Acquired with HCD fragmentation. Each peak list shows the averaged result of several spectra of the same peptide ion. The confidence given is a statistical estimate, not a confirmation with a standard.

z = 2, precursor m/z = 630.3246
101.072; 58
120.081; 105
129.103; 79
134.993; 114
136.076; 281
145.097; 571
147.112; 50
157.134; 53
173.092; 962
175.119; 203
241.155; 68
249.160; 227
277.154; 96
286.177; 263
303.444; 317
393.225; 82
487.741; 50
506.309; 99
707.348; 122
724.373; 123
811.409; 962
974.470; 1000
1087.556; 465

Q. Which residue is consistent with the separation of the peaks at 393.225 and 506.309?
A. Gap 113.084: leucine or isoleucine (L/I), residue mass 113.084.

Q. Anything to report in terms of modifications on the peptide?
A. Yes. To report: dioxidation on W6.

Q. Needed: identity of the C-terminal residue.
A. R = arginine.

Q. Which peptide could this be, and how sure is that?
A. TALYSW[Dioxidation]LFAR 0.99

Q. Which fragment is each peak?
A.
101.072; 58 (none)
120.081; 105 (imm. F)
129.103; 79 (none)
134.993; 114 (none)
136.076; 281 (imm. Y)
145.097; 571 (a2)
147.112; 50 (none)
157.134; 53 (none)
173.092; 962 (b2)
175.119; 203 (y1)
241.155; 68 (none)
249.160; 227 (internal LY-CO)
277.154; 96 (internal LY)
286.177; 263 (b3)
303.444; 317 (none)
393.225; 82 (y3)
487.741; 50 (y7++)
506.309; 99 (y4)
707.348; 122 (y5-NH3)
724.373; 123 (y5)
811.409; 962 (y6)
974.470; 1000 (y7)
1087.556; 465 (y8)

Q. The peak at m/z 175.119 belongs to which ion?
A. m/z 175.119 corresponds to y1, i.e. the last residue (R), charge 1+.

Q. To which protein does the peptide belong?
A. Glutamate--tRNA ligase (gltX, P04805), residues 22 to 31.

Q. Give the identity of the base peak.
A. The peak at m/z 974.470 comes from y7, that is, the last 7 residues (YSWLFAR), charge 1+.

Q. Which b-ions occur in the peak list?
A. b2 and b3.